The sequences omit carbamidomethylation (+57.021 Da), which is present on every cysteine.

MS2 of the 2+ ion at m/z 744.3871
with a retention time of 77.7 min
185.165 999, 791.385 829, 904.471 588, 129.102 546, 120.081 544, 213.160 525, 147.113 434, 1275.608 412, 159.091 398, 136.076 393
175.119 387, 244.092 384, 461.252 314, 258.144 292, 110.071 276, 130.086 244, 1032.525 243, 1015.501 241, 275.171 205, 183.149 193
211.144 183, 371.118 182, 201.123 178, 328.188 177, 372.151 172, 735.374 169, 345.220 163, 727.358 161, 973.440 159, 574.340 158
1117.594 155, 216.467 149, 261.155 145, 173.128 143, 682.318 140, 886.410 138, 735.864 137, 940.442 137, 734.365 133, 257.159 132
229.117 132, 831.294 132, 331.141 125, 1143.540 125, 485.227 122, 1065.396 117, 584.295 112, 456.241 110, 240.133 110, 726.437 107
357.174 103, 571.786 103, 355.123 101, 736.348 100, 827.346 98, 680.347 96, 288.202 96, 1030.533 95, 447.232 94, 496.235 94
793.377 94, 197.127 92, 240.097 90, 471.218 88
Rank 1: VLDQQLGCLWQK (0.99)
Chemical formula: C66H106N18O19S
Calculated mass: 1486.7602 Da
Precursor error: -0.4 ppm
Intensity explained: 60%
Backbone bonds with an ion: 10 of 11
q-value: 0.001
Source protein: WD repeat-containing protein 1 (Wdr1, O88342)
Protein positions: 278-289
Precursor neutral mass: 1486.760 Da
Specificity: one end was not made by the enzyme
Assignments:
| m/z | ion |
|---|---|
| 129.102 | y1-H2O |
| 130.086 | y1-NH3 |
| 147.113 | y1 |
| 159.091 | Imm-W |
| 185.165 | a2 |
| 201.123 | internal-LD-CO |
| 213.160 | b2 |
| 229.117 | internal-LD |
| 244.092 | internal-DQ |
| 257.159 | y2-H2O |
| 258.144 | y2-NH3 |
| 275.171 | y2 |
| 328.188 | b3 |
| 331.141 | internal-LGC |
| 372.151 | internal-DQQ |
| 456.241 | b4 |
| 461.252 | y3 |
| 574.340 | y4 |
| 584.295 | b5 |
| 734.365 | y5 |
| 735.374 | prec-H2O²⁺ |
| 735.864 | prec-NH3²⁺ |
| 791.385 | y6 |
| 904.471 | y7 |
| 1015.501 | y8-NH3 |
| 1032.525 | y8 |
| 1143.540 | y9-NH3 |
| 1275.608 | y10 |

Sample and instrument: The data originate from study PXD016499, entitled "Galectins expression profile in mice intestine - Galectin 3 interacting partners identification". This one is from Mus musculus. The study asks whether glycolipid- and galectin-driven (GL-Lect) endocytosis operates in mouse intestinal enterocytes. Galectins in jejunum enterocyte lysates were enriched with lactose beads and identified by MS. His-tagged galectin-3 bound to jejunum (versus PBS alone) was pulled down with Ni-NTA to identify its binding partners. Experimental condition: strain: C57BL/6; material: jejunum enterocytes. Protein cleavage by trypsin. Frag. method: HCD.